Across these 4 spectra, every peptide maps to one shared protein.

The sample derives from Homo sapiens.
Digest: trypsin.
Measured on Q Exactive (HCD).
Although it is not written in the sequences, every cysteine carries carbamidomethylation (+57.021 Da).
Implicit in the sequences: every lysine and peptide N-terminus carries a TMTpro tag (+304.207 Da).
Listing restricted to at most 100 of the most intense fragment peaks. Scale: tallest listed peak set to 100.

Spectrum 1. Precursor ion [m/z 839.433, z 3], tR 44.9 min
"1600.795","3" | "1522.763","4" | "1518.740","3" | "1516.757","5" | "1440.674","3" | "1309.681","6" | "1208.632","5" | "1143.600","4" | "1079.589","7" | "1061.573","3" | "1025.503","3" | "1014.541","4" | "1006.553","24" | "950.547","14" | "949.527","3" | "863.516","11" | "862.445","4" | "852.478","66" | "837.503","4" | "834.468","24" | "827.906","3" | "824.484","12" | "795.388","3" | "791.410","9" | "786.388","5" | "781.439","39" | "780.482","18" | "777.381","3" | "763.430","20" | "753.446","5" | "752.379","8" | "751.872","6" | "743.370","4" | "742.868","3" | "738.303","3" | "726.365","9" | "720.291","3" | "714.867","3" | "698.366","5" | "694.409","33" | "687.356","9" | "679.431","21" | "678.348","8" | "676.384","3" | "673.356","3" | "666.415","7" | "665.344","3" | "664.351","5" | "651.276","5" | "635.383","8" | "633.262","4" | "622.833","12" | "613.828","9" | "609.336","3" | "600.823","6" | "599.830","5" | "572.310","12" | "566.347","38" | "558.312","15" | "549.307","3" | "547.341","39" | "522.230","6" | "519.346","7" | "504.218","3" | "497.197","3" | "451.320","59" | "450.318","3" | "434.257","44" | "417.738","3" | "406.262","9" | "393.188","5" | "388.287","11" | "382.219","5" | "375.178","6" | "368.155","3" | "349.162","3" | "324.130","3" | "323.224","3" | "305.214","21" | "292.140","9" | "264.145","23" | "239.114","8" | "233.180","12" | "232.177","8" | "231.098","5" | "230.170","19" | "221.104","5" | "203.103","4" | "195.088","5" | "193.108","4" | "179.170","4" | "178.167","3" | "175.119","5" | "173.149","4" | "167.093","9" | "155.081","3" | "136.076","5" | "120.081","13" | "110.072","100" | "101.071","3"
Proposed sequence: ELFSAPGHTEESM[Oxidation]TIDK (0.99)
Explained peaks:
mz,ion
110.072,immonium H
852.478,b_5
451.320,y_1
434.257,b_1
781.439,b_4
547.341,b_2
566.347,y_2
694.409,b_3
1006.553,b_7
834.468,b_5-H2O
679.431,y_3
305.214,intact tag
763.430,b_4-H2O
780.482,y_4
950.547,y_6-CH4SO
120.081,immonium F
572.310,b_8^2+
824.484,a_5
622.833,b_9^2+
863.516,y_5-CH4SO
292.140,PGH internal
406.262,a_1
613.828,b_9-H2O^2+
167.093,GH-CO internal
687.356,b_10^2+
678.348,b_10-H2O^2+
752.379,b_11^2+ isotope
239.114,HT internal
666.415,a_3
1079.589,y_7-CH4SO
519.346,a_2
522.230,PGHTE internal
1309.681,y_9-CH4SO
751.872,b_11^2+
393.188,PGHT internal
195.088,GH internal
753.446,a_4
231.098,TE internal
786.388,b_12-H2O^2+
221.104,HT-H2O internal
651.276,PGHTEE internal
1208.632,y_8-CH4SO
743.370,b_11-H2O^2+ isotope
203.103,TE-CO internal
1014.541,y_6
949.527,b_6
795.388,b_12^2+
155.081,PG internal
368.155,HTE internal
742.868,b_11-H2O^2+
497.197,HTEE internal

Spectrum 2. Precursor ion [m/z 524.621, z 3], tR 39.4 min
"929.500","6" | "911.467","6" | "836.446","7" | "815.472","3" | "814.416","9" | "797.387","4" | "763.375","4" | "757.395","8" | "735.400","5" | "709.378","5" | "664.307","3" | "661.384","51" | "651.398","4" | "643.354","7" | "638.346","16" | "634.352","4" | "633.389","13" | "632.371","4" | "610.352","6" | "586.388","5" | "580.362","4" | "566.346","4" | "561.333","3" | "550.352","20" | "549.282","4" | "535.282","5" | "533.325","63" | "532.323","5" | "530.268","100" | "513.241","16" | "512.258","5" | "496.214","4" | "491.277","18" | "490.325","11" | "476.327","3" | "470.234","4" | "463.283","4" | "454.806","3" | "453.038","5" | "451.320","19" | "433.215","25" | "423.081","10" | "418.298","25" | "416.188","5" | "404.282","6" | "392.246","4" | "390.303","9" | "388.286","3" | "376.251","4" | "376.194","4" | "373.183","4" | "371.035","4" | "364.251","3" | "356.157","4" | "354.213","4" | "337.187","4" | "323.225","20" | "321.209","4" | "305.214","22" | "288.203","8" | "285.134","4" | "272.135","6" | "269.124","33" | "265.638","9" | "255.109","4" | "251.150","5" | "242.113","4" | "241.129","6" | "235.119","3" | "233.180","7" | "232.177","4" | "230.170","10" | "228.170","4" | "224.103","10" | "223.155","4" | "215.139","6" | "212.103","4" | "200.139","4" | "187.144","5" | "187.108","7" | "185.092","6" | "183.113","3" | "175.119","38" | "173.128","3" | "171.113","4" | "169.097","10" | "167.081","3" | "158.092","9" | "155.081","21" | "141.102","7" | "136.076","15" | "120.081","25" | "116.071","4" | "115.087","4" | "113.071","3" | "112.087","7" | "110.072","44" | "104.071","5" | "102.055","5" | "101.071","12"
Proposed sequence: LDQPGNLPGSNR (0.99)
Explained peaks:
mz,ion
530.268,y_5
533.325,b_2
661.384,b_3
175.119,y_1
269.124,PGN internal
418.298,b_1
433.215,y_4
305.214,intact tag
155.081,PG internal
513.241,y_5-NH3
633.389,a_3
101.071,immonium Q
224.103,PGS-H2O internal
265.638,y_5^2+
158.092,y_1-NH3
390.303,a_1
814.416,y_8
757.395,y_7
112.087,immonium R-NH3
643.354,y_6
272.135,y_2-NH3
929.500,b_6
911.467,y_9
512.258,y_5-H2O
416.188,y_4-NH3
242.113,PGS internal
376.194,y_3
797.387,y_8-NH3
356.157,PGSN internal

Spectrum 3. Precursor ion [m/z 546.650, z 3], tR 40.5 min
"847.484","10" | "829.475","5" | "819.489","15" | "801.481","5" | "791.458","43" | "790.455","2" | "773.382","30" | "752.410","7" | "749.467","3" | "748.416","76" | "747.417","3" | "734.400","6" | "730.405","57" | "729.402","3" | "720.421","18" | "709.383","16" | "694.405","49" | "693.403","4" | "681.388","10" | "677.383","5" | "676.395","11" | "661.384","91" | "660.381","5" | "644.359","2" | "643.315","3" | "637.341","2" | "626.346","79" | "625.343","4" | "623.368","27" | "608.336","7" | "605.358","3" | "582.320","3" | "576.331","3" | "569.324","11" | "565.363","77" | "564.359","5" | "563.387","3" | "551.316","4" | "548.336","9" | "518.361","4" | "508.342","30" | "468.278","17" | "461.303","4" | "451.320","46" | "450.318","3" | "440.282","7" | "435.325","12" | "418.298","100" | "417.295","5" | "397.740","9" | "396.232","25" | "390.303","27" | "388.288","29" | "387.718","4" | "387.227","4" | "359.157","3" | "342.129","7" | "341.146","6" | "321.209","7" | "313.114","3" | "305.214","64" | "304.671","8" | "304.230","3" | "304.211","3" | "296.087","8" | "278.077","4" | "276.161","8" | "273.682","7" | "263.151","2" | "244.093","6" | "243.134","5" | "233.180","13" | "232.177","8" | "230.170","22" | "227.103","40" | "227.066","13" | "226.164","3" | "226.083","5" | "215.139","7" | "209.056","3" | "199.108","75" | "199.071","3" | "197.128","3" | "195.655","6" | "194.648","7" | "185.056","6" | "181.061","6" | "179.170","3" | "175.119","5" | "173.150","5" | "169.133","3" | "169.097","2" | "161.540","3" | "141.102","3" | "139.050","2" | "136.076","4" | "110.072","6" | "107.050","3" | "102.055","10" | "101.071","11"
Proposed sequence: LQDSVPENK (0.99)
Explained peaks:
mz,ion
418.298,b_1
661.384,b_3
565.363,y_2
748.416,b_4
199.108,PE-CO internal
305.214,intact tag
730.405,b_4-H2O
694.405,y_3
451.320,y_1
791.458,y_4
227.103,PE internal
390.303,a_1
396.232,y_4^2+
720.421,a_4
819.489,a_5
676.395,y_3-H2O
101.071,immonium Q
847.484,b_5
102.055,immonium E
548.336,y_2-NH3
341.146,PEN internal
244.093,QD internal
829.475,b_5-H2O
677.383,y_3-NH3
387.227,y_4-H2O^2+
387.718,y_4-NH3^2+
518.361,a_2
226.164,y_1^2+
169.133,VP-CO internal
197.128,VP internal
644.359,b_3-NH3

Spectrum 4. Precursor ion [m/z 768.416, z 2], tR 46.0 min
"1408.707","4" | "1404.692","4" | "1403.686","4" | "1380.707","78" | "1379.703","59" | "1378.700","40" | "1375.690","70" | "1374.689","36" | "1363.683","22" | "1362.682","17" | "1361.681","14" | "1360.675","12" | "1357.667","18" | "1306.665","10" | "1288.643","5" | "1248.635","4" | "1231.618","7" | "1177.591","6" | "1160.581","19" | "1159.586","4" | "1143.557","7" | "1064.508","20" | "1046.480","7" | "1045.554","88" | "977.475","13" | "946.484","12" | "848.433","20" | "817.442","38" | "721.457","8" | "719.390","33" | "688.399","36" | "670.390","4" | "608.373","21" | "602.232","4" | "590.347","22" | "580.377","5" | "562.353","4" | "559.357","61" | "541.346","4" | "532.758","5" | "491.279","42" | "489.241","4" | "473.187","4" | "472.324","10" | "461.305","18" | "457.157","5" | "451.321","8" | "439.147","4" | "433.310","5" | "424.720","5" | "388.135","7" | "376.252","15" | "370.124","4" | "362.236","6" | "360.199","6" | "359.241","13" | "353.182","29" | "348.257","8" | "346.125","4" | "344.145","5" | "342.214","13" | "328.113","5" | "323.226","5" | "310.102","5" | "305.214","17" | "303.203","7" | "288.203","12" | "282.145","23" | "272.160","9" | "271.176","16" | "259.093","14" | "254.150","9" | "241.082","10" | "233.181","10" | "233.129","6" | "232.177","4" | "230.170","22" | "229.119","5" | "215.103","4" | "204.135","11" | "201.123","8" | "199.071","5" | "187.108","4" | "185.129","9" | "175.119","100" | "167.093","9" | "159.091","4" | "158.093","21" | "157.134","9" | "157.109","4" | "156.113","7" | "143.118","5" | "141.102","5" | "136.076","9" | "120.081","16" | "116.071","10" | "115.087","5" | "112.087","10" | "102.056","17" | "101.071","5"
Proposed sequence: ADVEEESLALR (0.99)
Explained peaks:
mz,ion
175.119,y_1
1045.554,y_9
559.357,y_5
491.279,b_2
817.442,y_7
688.399,y_6
719.390,b_4
590.347,b_3
158.093,y_1-NH3
848.433,b_5
1064.508,b_7
1160.581,y_10
102.056,immonium E
305.214,intact tag
271.176,y_2-NH3
376.252,b_1
259.093,EE internal
359.241,y_3
977.475,b_6
342.214,y_3-NH3
946.484,y_8
288.203,y_2
472.324,y_4
112.087,immonium R-NH3
241.082,EE-H2O internal
254.150,SLA-H2O internal
272.160,SLA internal
185.129,LA internal
157.134,LA-CO internal
348.257,a_1
201.123,SL internal
1143.557,y_10-NH3
388.135,EEE internal
1177.591,b_8
328.113,EES-H2O internal
344.145,DVE internal
229.119,VE internal
187.108,DV-CO internal
1248.635,b_9
473.187,DVEE internal
541.346,y_5-H2O
1159.586,b_8-H2O
370.124,EEE-H2O internal
157.109,y_1-H2O
670.390,y_6-H2O
562.353,a_3
215.103,DV internal
346.125,EES internal

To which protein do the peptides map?
Proliferation marker protein Ki-67 (MKI67, P46013).